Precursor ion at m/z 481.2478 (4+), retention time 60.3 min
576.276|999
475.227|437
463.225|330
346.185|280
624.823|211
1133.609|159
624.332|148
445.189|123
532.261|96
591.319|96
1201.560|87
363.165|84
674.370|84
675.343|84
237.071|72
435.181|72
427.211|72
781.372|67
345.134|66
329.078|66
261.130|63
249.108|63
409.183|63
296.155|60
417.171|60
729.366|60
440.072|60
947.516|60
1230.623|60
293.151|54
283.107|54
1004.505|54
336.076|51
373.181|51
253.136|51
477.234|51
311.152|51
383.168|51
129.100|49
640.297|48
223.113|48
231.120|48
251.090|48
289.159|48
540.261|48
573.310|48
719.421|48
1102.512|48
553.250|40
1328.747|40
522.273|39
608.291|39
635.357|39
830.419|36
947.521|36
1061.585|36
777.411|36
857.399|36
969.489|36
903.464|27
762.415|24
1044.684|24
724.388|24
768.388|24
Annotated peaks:
289.159	y2 +NR
346.185	y3 +G
475.227	y4 +E
576.276	y5 +T
675.343	y6 +V
591.319	b5
296.155	b5^2
719.421	b6 +K
947.521	b8 +EV
1133.609	b9 +W
624.332	b10^2 +N
724.388	b12^2 +VT
427.211	b4-17
573.310	b5-18
1230.623	b10-17
Proposed peptide: DKLSFKEVWNVTEGNR (99%)
Theoretical neutral mass: 1920.9694 Da
Precursor error: -3.8 ppm
Explained intensity: 46%
Cleavages seen: 9 of 15
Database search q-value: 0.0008
Neutral mass: 1920.962 Da

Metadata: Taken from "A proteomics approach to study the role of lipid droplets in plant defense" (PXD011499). Organism of origin: Arabidopsis thaliana. Conditions of this sample: material: leaf lipid droplets. The proteins were cleaved with trypsin. Instrument for these spectra: TripleTOF 5600.